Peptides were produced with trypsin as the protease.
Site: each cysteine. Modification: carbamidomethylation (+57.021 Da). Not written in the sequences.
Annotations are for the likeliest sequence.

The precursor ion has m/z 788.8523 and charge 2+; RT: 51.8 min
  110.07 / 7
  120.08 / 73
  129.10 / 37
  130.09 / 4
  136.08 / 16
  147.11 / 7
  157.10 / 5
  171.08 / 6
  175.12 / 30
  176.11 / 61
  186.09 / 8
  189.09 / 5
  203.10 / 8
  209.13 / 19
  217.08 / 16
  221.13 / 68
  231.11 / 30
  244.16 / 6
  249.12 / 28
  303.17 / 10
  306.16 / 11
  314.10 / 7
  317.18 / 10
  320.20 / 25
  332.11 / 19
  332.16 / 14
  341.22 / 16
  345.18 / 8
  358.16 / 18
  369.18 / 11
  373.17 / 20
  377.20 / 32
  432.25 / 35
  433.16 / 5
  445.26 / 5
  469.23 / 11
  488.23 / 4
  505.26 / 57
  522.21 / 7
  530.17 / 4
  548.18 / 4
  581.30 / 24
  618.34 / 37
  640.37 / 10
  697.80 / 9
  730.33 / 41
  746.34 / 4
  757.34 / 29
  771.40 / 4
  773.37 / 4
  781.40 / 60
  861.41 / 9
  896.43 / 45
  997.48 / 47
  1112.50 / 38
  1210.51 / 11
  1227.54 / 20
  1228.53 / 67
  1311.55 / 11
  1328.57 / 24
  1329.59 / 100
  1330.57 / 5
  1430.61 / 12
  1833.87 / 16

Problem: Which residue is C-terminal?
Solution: That is arginine (R).

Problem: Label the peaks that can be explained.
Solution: 120.08 -> Imm-F; 136.08 -> Imm-Y; 175.12 -> y1; 189.09 -> int TD-28; 203.10 -> int TT; 217.08 -> int TD; 221.13 -> a2; 231.11 -> b2-18; 249.12 -> b2; 306.16 -> y2; 314.10 -> int TDD-18; 332.11 -> int TDD; 332.16 -> b3-18; 377.20 -> y3; 433.16 -> int TTDD; 488.23 -> y4-17; 505.26 -> y4; 618.34 -> y5; 781.40 -> y6; 896.43 -> y7; 997.48 -> y8; 1112.50 -> y9; 1210.51 -> y10-17; 1227.54 -> y10; 1311.55 -> y11-17; 1328.57 -> y11

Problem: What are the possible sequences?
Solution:
1. FTTDDTDYIQAMR (prob. 99%)

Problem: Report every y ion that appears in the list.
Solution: y1, y2, y3, y4, y5, y6, y7, y8, y9, y10 and y11.

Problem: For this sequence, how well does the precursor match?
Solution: Calculated m/z: 788.8510; error: +1.6 ppm.

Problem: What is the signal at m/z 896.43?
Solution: Assignment for m/z 896.43: y7, i.e. the last 7 residues (DYIQAMR), charge 1+.